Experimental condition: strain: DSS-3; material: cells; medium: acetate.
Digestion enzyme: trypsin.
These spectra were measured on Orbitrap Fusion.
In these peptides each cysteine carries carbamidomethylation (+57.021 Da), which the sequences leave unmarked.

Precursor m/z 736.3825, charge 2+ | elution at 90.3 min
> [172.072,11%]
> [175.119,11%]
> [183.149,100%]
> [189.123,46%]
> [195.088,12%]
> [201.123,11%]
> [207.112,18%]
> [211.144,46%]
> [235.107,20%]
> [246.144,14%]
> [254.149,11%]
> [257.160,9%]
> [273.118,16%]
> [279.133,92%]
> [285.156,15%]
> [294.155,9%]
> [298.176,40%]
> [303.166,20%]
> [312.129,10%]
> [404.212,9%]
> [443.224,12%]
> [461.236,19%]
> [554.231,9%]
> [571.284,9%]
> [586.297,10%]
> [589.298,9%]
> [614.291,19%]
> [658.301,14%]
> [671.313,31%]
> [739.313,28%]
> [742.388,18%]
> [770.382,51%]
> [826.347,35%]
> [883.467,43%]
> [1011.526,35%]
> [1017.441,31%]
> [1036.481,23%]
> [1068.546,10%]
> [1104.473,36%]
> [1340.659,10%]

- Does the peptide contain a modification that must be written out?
  No.

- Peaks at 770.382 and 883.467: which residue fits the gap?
  Here the gap is 113.085, a match for leucine or isoleucine (L/I) with its residue mass of 113.084.

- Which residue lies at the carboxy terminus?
  L/I = leucine or isoleucine.

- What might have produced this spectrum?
  YALEHGVLQGTGGGL 0.99

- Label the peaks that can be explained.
  770.38 is b7, 189.12 is y2, 883.47 is b8, 1011.53 is b9, 671.31 is b6, 303.17 is y4, 235.11 is b2, 461.24 is y6, 614.29 is b5, 742.39 is a7, 207.11 is a2, 273.12 is int GTGG, 285.16 is y4-H2O, 246.14 is y3, 443.22 is y6-H2O, 172.07 is int GGG, 1068.55 is b10, 1340.66 is b14, 586.30 is a5, 589.30 is y7, 404.21 is y5, 294.16 is int HGV, 571.28 is y7-H2O

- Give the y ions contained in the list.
  y2, y3, y4, y5, y6 and y7.